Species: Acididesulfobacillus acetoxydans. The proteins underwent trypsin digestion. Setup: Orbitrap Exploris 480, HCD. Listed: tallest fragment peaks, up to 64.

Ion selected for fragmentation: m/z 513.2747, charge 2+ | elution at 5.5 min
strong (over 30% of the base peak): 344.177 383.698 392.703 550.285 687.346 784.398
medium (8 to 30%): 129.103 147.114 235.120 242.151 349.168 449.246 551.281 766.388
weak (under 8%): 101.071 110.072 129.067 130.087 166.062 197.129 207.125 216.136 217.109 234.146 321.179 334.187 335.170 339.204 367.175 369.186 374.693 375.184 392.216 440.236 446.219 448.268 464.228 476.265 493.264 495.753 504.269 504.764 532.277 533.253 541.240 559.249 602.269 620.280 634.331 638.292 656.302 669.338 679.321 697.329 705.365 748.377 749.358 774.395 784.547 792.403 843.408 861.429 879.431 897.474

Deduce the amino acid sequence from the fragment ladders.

The precursor's neutral mass is 1024.535 Da, given m/z 513.2747 and charge 2+.

y-ion ladder, read starting at the C-terminus, from H2O plus a proton (19.018):
y1 147.114: +128.096 = K
y2 234.146: +87.032 = S
y3 321.179: +87.033 = S
y4 392.216: +71.037 = A
y5 493.264: +101.048 = T
y6 550.285: +57.021 = G
y7 687.346: +137.061 = H
y8 784.398: +97.052 = P
Subtracting the last y ion from MH+: 241.14 = a gap (could be L/I + Q, in either order)

The b-ion series, read from the N-terminus, with a start of 1.007 (one proton):
b? 129.067: +128.060 = a gap (could be Q, or A + G, in either order)
b? 242.151: +113.084 = L/I
b? 339.204: +97.053 = P
b? 476.265: +137.061 = H
b? 634.331: +158.066 = a gap (could be A + S, or G + T, in either order)
b? 705.365: +71.034 = A
b? 792.403: +87.038 = S
b? 879.431: +87.028 = S
Going from the last b ion to the whole peptide (MH+ minus water): 128.10 = K

Together the steps give {128.060}LPHGTASSK, with each open stretch written as its mass. Any L could be I.

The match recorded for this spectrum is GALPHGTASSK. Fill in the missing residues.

128.060 = GA (calculated 128.059)
Its calculated mass is 1024.530 Da, and the precursor gives 1024.535.

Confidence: secure
Interpreted peaks: 101.071 [a2], 110.072 [immonium H], 129.067 [b2], 129.103 [y1-H2O], 130.087 [y1-NH3], 147.114 [y1], 207.125 [int. PH-CO], 216.136 [y2-H2O], 234.146 [y2], 235.120 [int. PH], 242.151 [b3], 321.179 [y3], 335.170 [y7-H2O(2+)], 339.204 [b4], 344.177 [y7(2+)], 367.175 [int. HGTA], 383.698 [y8-H2O(2+)], 392.216 [y4], 392.703 [y8(2+)], 440.236 [y9-H2O(2+)], 448.268 [a5], 449.246 [y9(2+)], 464.228 [int. PHGTA], 476.265 [b5], 493.264 [y5], 504.269 [precursor-H2O(2+)], 504.764 [precursor-NH3(2+)], 532.277 [y6-H2O], 550.285 [y6], 634.331 [b7], 669.338 [y7-H2O], 687.346 [y7], 705.365 [b8], 766.388 [y8-H2O], 774.395 [b9-H2O], 784.398 [y8], 792.403 [b9], 861.429 [b10-H2O], 879.431 [b10]